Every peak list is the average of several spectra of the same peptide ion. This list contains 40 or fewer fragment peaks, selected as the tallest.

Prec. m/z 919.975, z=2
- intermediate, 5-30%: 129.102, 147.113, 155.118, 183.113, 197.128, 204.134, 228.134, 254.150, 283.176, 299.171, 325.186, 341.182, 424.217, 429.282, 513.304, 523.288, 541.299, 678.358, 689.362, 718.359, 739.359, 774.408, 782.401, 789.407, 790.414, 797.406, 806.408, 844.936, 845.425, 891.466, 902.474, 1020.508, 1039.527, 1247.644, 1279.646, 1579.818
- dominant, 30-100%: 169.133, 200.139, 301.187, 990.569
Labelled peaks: 301.187 [y3], 200.139 [a2], 169.133 [PV-CO internal], 129.102 [y1-H2O], 228.134 [b2], 806.408 [y15^2+], 782.401 [b8-H2O], 197.128 [PV internal], 902.474 [y8], 254.150 [PVG internal], 429.282 [y4], 797.406 [y15-H2O^2+], 204.134 [y2], 147.113 [y1], 325.186 [b3], 341.182 [PVGS internal], 1039.527 [y9], 283.176 [y3-H2O], 689.362 [y6]
Best hit: NIPVGSTV(diox)HNVEMKPGK
Conf.: 0.99
Modifications: dioxidation on V8 | Explained intensity: 64% | Protein: Large ribosomal subunit protein uL2 (rplB, P60422) | Residues: 134-150 | Order taken from the database: N1-I2, V4-V8, N10-V11, E12-M13

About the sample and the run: Taxon: Escherichia coli. The method of fragmentation was HCD.